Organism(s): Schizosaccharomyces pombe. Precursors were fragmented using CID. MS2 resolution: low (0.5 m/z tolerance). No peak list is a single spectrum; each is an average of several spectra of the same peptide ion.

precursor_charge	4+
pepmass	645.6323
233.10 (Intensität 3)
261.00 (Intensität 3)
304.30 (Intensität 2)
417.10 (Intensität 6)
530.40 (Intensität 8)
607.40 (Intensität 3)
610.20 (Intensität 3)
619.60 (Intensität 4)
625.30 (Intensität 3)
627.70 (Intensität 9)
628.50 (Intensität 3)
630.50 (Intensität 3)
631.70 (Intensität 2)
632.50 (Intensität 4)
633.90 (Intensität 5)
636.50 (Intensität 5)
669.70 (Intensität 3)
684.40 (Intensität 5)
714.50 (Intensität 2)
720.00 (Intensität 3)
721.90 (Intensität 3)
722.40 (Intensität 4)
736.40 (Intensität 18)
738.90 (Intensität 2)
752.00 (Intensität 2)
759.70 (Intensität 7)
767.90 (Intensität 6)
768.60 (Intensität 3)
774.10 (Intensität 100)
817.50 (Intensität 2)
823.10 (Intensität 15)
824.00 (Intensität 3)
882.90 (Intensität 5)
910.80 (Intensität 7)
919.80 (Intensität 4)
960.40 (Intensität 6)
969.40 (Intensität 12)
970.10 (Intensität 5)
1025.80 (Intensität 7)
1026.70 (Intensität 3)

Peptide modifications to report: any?
Modifications to report: none.

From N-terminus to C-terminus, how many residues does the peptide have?
Peptide length = 22 residues.

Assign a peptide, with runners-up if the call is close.
IFISNLKPVQAQHFLTVIILER
Probability: 99%

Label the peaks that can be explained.
y2: 304.30
y3: 417.10
y4: 530.40
y19 3+: 736.40
y20 3+: 774.10
y21 3+: 823.10
b13 2+: 738.90
b16 2+: 919.80
b17 2+: 969.40
b18 2+: 1025.80
a2: 233.10

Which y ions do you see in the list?
y2, y3, y4, y19, y20 and y21.

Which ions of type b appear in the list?
b13, b16, b17 and b18.

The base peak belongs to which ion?
The ion y20 3+ accounts for m/z 774.10: the last 20 residues (ISNLKPVQAQHFLTVIILER), charge 3+.